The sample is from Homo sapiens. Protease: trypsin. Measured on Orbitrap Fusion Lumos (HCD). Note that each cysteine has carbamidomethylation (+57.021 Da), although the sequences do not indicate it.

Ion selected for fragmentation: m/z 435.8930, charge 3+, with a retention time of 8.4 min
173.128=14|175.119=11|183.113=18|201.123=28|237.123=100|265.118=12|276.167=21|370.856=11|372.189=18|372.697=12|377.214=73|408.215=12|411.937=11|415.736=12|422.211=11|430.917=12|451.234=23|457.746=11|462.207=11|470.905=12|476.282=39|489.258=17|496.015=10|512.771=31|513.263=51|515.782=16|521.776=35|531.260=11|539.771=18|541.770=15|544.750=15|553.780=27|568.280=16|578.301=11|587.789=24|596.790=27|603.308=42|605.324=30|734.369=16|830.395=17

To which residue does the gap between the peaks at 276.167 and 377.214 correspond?
The spacing comes out at 101.047. That corresponds to threonine (T), residue mass 101.048.

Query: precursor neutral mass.
Take the m/z, subtract 1.00728, multiply what remains by 3, and you get 1304.657 Da.

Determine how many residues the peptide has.
Number of residues: 10.

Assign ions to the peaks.
175.12	y1 +R
276.17	y2 +T
377.21	y3 +T
476.28	y4 +V
605.32	y5 +E
734.37	y6 +E
596.79	y9^2 +SEK[+114.0429]
201.12	b2 +IS
830.40	b6
587.79	y9-H2O^2
183.11	b2-H2O
173.13	a2

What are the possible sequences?
- ISEK[+114.0429]EEVTTR, probability 99%

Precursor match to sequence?
The m/z should be 435.8930 in theory, so the error is 0.0 ppm.

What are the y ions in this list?
y1, y2, y3, y4, y5, y6 and y9.

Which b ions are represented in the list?
b2 and b6.